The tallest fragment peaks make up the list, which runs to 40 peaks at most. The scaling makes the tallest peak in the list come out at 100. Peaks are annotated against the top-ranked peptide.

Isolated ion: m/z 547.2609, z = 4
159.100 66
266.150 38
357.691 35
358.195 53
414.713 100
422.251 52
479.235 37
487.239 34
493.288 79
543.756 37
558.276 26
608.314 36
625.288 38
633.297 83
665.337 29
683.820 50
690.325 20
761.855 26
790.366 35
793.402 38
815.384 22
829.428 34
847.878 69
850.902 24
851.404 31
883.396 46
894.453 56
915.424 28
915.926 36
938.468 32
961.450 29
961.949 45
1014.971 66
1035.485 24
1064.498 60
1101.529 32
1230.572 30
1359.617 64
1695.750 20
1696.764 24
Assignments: z1 +R = 159.10 | z3 +AQ = 358.20 | z4 +E = 487.24 | z5 +A = 558.28 | z6++ +R = 357.69 | z7++ +N = 414.71 | z8++ +E = 479.24 | z9++ +E = 543.76 | z10++ +Y = 625.29 | z13++ +ATT = 761.86 | z14++ +G = 790.37 | z15++ +D = 847.88 | z16++ +A = 883.40 | z17++ +R = 961.45 | z18+++ +F = 690.33 | c2 +TF = 266.15 | c3 +R = 422.25 | c4 +A = 493.29 | c5 +D = 608.31 | c6 +G = 665.34 | c9 +ATT = 938.47 | c10 +Y = 1101.53 | c11 +E = 1230.57 | c12 +E = 1359.62 | c14++ +NR = 815.38 | c15++ +A = 850.90 | c16++ +E = 915.42 | c18++ +AQ = 1014.97 | z7+H = 829.43 | z15+H = 1695.75 | c15++ isotope = 851.40 | c16++ isotope = 915.93 | z17++ isotope = 961.95 | z15+H isotope = 1696.76
Likeliest peptide: TFRADGATTYEENRAEAQR, near certain, 99%
Mods: none
Chemical formula: C90H140N30O34
Theoretical neutral mass: 2185.0148 Da
Explained intensity: 82%
Bond coverage: 15 of 18
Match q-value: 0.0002
Taxon: Mus musculus

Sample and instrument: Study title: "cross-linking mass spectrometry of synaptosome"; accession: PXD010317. The sample was sourced from Mus musculus. Sample conditions: run type: fraction series; strain: C57BL/6; material: hippocampus; extract: synaptosome fraction; treatment: DSSO cross-linking; fraction: SCX fraction 19. enzyme=trypsin. The spectra come from LTQ Orbitrap Elite, and fragmentation was by ETD.